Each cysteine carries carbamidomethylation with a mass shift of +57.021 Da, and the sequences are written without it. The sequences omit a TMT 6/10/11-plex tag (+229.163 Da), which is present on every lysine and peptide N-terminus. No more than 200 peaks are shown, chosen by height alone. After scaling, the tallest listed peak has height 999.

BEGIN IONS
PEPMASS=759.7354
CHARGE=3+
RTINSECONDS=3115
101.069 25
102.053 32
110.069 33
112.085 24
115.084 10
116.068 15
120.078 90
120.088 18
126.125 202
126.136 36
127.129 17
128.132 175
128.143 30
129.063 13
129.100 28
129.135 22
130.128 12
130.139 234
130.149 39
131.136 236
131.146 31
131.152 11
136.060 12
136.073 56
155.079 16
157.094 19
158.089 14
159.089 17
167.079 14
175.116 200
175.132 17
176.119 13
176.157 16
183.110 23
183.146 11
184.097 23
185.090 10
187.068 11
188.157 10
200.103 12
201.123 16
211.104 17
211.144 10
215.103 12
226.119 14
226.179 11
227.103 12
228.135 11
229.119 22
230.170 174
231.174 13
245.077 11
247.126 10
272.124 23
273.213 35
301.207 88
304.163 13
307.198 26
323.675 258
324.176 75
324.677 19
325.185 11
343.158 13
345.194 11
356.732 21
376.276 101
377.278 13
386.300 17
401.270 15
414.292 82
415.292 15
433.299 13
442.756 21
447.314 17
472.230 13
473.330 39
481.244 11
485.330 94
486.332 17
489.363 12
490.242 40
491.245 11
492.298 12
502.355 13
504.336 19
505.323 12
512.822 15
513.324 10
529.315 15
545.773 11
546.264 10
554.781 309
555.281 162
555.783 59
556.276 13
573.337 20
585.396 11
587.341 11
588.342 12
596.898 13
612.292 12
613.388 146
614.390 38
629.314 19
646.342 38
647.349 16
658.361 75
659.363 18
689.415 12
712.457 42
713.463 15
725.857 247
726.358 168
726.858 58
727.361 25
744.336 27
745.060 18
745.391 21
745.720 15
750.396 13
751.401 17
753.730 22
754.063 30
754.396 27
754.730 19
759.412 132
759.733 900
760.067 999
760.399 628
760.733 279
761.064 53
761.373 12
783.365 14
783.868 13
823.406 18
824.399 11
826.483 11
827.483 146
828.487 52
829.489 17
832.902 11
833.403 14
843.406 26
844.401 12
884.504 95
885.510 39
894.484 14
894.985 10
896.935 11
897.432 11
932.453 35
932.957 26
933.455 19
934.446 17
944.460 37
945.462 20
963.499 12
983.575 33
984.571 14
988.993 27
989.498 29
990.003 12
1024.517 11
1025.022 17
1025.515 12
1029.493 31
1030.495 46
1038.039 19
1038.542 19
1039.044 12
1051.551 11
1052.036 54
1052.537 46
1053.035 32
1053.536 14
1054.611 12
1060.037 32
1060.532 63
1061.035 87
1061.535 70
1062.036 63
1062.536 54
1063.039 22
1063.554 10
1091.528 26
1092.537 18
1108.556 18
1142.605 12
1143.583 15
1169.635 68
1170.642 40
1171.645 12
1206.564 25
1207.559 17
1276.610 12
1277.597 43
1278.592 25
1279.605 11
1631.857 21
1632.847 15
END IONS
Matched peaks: 304.163 = y2 +ER | 490.242 = y3 +W | 646.342 = y4 +R | 323.675 = y4(2+) | 761.373 = y5 +D | 481.244 = y7(2+) +TV | 1108.556 = y8 +F | 554.781 = y8(2+) | 612.292 = y9(2+) +D | 725.857 = y12(2+) +GVA | 783.365 = y13(2+) +D | 832.902 = y14(2+) +V | 896.935 = y15(2+) +Q | 932.453 = y16(2+) +A | 988.993 = y17(2+) +L | 301.207 = b1 +A | 414.292 = b2 +L | 485.330 = b3 +A | 613.388 = b4 +Q | 712.457 = b5 +V | 827.483 = b6 +D | 884.504 = b7 +G | 983.575 = b8 +V | 1054.611 = b9 +A | 1169.635 = b10 +D | 1631.857 = b14 | 894.484 = b15(2+) +R | 1052.036 = b17(2+) +WE | 472.230 = y3-H2O | 629.314 = y4-NH3 | 744.336 = y5-NH3 | 843.406 = y6-NH3 | 944.460 = y7-NH3 | 1091.528 = y8-NH3 | 545.773 = y8-H2O(2+) | 546.264 = y8-NH3(2+) | 1206.564 = y9-NH3 | 1276.610 = y10-H2O | 1277.597 = y10-NH3 | 824.399 = y14-NH3(2+) | 273.213 = a1 | 386.300 = a2 | 585.396 = a4 | 753.730 = p-H2O(3+) | 759.733 = p(3+) | 200.103 = internal AQ | 201.123 = internal TV | 215.103 = internal VD | 228.135 = internal QV | 272.124 = internal VDG | 120.078 = immonium F | 159.089 = immonium W | 230.170 = intact tag | 126.125 = reporter | 126.136 = reporter | 127.129 = reporter | 128.132 = reporter | 128.143 = reporter | 129.135 = reporter | 130.128 = reporter | 130.139 = reporter | 131.136 = reporter | 131.146 = reporter | 131.152 = reporter | 231.174 = intact tag 13C | 324.176 = y4(2+) 13C | 324.677 = y4(2+) 13C2 | 415.292 = b2 13C | 486.332 = b3 13C | 491.245 = y3 13C | 555.281 = y8(2+) 13C | 555.783 = y8(2+) 13C2 | 614.390 = b4 13C | 647.349 = y4 13C | 713.463 = b5 13C | 726.358 = y12(2+) 13C | 726.858 = y12(2+) 13C2 | 727.361 = y12(2+) 13C3 | 754.063 = p-H2O(3+) 13C | 754.396 = p-H2O(3+) 13C2 | 754.730 = p-H2O(3+) 13C3 | 760.067 = p(3+) 13C | 760.399 = p(3+) 13C2 | 760.733 = p(3+) 13C3 | 783.868 = y13(2+) 13C | 828.487 = b6 13C | 829.489 = b6 13C2 | 833.403 = y14(2+) 13C | 885.510 = b7 13C | 894.985 = b15(2+) 13C | 897.432 = y15(2+) 13C | 932.957 = y16(2+) 13C | 933.455 = y16(2+) 13C2 | 945.462 = y7-NH3 13C | 984.571 = b8 13C | 989.498 = y17(2+) 13C | 990.003 = y17(2+) 13C2 | 1052.537 = b17(2+) 13C | 1053.035 = b17(2+) 13C2 | 1053.536 = b17(2+) 13C3 | 1092.537 = y8-NH3 13C | 1170.642 = b10 13C | 1171.645 = b10 13C2 | 1207.559 = y9-NH3 13C | 1278.592 = y10-NH3 13C | 1279.605 = y10-NH3 13C2 | 1632.847 = b14 13C
Best candidate: ALAQVDGVADFTVDRWER, 0.99
Modifications: only the fixed ones
Molecular formula: C98[13C]4H158N27[15N]O31
Mass error: +4.0 ppm
Intensity explained: 77%
Bonds covered: 16 of 17
Species: Mus musculus

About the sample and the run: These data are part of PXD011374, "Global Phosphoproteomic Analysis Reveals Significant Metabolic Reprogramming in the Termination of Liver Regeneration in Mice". Species of origin: Mus musculus. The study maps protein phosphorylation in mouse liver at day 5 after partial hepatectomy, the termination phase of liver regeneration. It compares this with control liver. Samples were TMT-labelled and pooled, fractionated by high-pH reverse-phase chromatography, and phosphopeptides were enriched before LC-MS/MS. Sample details: material: liver; extract: phosphopeptides (IMAC enrichment). Proteins were subjected to digestion with trypsin. Note that the data were acquired on Q Exactive Plus with HCD fragmentation.